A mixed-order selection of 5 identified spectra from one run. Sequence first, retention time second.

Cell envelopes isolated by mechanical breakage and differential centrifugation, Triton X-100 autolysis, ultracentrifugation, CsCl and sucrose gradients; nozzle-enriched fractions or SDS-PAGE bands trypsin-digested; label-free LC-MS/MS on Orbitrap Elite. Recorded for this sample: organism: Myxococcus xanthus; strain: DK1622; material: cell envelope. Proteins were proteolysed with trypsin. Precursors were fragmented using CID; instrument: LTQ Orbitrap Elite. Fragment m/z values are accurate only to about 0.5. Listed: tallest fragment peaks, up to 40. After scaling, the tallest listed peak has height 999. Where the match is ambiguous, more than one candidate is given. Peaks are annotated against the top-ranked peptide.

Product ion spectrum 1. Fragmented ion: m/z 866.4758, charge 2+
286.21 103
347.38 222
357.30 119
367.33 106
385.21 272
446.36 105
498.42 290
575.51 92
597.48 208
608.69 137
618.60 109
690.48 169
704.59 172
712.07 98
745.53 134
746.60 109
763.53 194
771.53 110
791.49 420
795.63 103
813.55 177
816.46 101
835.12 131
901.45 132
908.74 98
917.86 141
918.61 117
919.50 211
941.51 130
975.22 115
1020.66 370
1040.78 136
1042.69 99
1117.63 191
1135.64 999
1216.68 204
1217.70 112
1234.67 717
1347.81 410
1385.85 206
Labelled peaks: 347.38 is y3, 446.36 is y4, 575.51 is y5, 690.48 is y6, 791.49 is y7, 919.50 is y8, 1020.66 is y9, 1135.64 is y10, 1234.67 is y11, 1347.81 is y12, 286.21 is b3, 385.21 is b4, 498.42 is b5, 597.48 is b6, 813.55 is b8, 941.51 is b9, 1042.69 is b10, 1385.85 is b13, 901.45 is y8-H2O, 1117.63 is y10-H2O, 1216.68 is y11-H2O, 771.53 is y14-H2O^2+, 367.33 is b4-H2O, 795.63 is b8-H2O, 357.30 is a4
Potential peptides:
- TALVIVDTQTDEVTVK 99%
Recorded at 35.0 min

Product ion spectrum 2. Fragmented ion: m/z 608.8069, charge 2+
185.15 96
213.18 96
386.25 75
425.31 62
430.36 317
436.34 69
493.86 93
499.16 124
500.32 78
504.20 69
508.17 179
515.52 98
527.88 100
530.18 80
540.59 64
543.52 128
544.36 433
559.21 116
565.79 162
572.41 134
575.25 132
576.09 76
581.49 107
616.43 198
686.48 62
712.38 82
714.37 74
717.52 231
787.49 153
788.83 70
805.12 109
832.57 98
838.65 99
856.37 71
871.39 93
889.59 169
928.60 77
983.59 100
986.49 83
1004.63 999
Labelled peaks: 430.36 is y4, 616.43 is y6, 717.52 is y7, 832.57 is y8, 889.59 is y9, 1004.63 is y10, 213.18 is b2, 500.32 is b5, 787.49 is b8, 983.59 is b10, 436.34 is y9-H2O^2+, 986.49 is y10-H2O, 493.86 is y10-H2O^2+, 543.52 is y11-H2O^2+, 185.15 is a2
Potential peptides:
- LVDGDTGEPVSK 99%
Recorded at 23.3 min

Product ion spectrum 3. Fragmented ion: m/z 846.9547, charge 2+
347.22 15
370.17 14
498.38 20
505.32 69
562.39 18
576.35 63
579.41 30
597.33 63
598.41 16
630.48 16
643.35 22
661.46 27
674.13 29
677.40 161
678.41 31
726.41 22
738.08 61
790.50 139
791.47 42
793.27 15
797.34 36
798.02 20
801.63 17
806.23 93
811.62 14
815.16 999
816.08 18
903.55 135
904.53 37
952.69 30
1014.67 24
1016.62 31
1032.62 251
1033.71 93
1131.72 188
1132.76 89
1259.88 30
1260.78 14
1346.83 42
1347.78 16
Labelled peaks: 505.32 is y5, 576.35 is y6, 677.40 is y7, 790.50 is y8, 1032.62 is y10, 1131.72 is y11, 1259.88 is y12, 738.08 is y15^2+, 661.46 is b7, 1016.62 is b10, 1014.67 is y10-H2O, 643.35 is b7-H2O, 903.55 is y9 or b9, 678.41 is y7 isotope, 791.47 is y8 isotope, 1033.71 is y10 isotope, 1132.76 is y11 isotope, 1260.78 is y12 isotope
Potential peptides:
- AM[+15.9949]GASKVELLTAGTTAR 99%
Recorded at 26.9 min

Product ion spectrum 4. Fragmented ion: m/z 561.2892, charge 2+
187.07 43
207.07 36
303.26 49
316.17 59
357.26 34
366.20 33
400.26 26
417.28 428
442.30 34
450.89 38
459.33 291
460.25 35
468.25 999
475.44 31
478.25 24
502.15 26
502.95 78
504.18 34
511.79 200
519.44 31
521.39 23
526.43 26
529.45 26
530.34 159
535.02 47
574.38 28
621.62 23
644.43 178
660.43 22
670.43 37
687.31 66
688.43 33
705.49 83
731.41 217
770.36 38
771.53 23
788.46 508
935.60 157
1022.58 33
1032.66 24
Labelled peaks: 303.26 is y2, 417.28 is y3, 530.34 is y4, 644.43 is y5, 731.41 is y6, 788.46 is y7, 935.60 is y8, 468.25 is y8^2+, 1022.58 is y9, 511.79 is y9^2+, 187.07 is b2, 478.25 is b5, 705.49 is b7, 400.26 is y3-NH3, 770.36 is y7-H2O, 459.33 is y8-H2O^2+, 316.17 is b3-H2O, 574.38 is b6-H2O, 687.31 is b7-H2O
Potential peptides:
- VSFGSNINQR 99%
Recorded at 26.0 min

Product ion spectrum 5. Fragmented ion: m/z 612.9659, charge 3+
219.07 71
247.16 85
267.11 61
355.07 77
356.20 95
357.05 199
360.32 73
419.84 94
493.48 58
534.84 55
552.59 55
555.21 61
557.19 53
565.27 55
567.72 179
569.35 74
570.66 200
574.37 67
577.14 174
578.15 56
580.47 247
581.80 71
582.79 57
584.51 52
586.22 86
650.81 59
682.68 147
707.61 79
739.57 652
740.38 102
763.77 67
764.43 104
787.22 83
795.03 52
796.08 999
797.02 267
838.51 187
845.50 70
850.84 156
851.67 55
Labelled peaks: 569.35 is y5, 838.51 is y8, 419.84 is y8^2+, 580.47 is y11^2+, 682.68 is y13^2+, 739.57 is y14^2+, 796.08 is y15^2+, 247.16 is b2, 360.32 is b3, 584.51 is b11^2+, 219.07 is a2
Potential peptides:
- M[+15.9949]VINM[+15.9949]GPSHPATHGTVR 99%
Recorded at 19.8 min